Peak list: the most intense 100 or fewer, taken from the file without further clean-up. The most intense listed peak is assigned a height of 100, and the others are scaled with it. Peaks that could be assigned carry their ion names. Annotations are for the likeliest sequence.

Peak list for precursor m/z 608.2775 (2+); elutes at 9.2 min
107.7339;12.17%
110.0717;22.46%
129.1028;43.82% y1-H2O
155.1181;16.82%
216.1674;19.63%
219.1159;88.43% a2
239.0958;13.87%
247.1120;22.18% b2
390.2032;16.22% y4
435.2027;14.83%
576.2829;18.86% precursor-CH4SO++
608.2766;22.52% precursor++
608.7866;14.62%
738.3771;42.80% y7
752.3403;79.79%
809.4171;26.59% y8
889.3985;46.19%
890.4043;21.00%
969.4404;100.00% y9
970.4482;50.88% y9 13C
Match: M[Oxidation]VC[Carbamidomethyl]AGYKEGGK [90%]
Modified residues: oxidation on M1 and carbamidomethylation on C3 | Molecular formula: C50H82N14O17S2 | Error: -1.6 ppm | Backbone bonds with an ion: 4 of 10 | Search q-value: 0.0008 | Source protein: Plasma kallikrein (KLKB1, P03952) | Position in protein: 561-571 | Organism: Homo sapiens | Measured neutral mass: 1214.540 Da | Order not shown by the fragments: M1-V2, G5-K7, E8-K11

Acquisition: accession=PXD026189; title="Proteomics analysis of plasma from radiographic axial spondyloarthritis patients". Origin (species): Homo sapiens. Digest: trypsin. Measurements were performed with Q Exactive HF as the instrument.